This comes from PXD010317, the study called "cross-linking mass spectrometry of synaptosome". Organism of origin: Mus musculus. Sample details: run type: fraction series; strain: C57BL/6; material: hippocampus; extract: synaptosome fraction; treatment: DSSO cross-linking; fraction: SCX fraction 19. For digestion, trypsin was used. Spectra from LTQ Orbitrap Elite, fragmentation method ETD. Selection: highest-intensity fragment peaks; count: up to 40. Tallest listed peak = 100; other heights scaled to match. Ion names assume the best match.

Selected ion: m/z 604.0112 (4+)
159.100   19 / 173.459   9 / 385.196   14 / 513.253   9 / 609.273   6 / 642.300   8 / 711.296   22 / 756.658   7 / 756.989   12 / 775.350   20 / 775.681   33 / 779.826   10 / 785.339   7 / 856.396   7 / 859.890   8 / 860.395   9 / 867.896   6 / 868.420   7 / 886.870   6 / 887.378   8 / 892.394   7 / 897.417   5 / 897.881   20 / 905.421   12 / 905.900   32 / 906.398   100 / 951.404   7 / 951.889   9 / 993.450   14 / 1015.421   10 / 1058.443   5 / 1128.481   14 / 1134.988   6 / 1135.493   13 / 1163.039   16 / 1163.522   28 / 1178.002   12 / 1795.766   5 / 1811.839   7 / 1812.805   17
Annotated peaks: 711.296 c11 2+, 159.100 z1, 993.450 z8, 385.196 z3, 1128.481 c18 2+, 756.989 z18 3+ iso1, 779.826 c12 2+, 1015.421 c16 2+, 513.253 z4, 642.300 z5, 887.378 c14 2+ iso1, 951.404 c15 2+, 856.396 z7, 756.658 z18 3+, 609.273 z10 2+, 886.870 c14 2+
Possible sequences:
1) [Acetyl]-SQAQDYEC[Carbamidomethyl]RSHHVDEQEPR	90%
Modified residues: acetylation on the N-terminus and carbamidomethylation on C8
Molecular formula: C97H145N33O38S
Calculated monoisotopic mass: 2412.0149 Da
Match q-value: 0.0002